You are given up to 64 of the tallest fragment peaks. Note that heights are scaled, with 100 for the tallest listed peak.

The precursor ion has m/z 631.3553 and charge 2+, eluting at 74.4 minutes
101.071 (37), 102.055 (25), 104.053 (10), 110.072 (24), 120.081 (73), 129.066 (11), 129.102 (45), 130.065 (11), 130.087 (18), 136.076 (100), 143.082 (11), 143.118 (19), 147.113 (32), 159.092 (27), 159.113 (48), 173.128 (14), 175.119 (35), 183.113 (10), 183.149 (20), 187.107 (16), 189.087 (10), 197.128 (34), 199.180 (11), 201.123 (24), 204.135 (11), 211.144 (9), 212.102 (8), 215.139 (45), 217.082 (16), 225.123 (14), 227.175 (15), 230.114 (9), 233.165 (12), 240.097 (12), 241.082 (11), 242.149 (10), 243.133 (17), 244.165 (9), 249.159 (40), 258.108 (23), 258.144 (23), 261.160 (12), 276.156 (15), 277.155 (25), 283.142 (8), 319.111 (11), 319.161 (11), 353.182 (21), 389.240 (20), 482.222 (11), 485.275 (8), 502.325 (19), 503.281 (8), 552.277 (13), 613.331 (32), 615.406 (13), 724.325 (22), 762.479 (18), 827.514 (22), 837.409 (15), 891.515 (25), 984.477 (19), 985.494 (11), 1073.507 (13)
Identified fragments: imm. Q at 101.071 | a1 at 102.055 | imm. F at 120.081 | y1-H2O at 129.102 | y1-NH3 at 130.087 | y1 at 147.113 | a2 at 215.139 | b2-H2O at 225.123 | b2 at 243.133 | y2-H2O at 258.144 | y2 at 276.156 | b3-H2O at 353.182 | y3 at 389.240 | b4-H2O at 482.222 | y4 at 502.325 | y5 at 615.406 | y6 at 762.479 | y7 at 891.515
Candidate sequences:
  ELQEFLLIEK | 99%
Mods: none
Chemical formula: C59H96N12O18
Matched intensity: 36%
Cleavages seen: 8 of 9
Protein: Mitochondrial import inner membrane translocase subunit Tim8 (Tim8, Q9Y1A3)
Residues: 13-22
Taxon: Drosophila melanogaster

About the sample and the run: The sample derives from Drosophila melanogaster. Proteins were cut into peptides with trypsin. The measurements used Q Exactive as the mass spectrometer and HCD for fragmentation.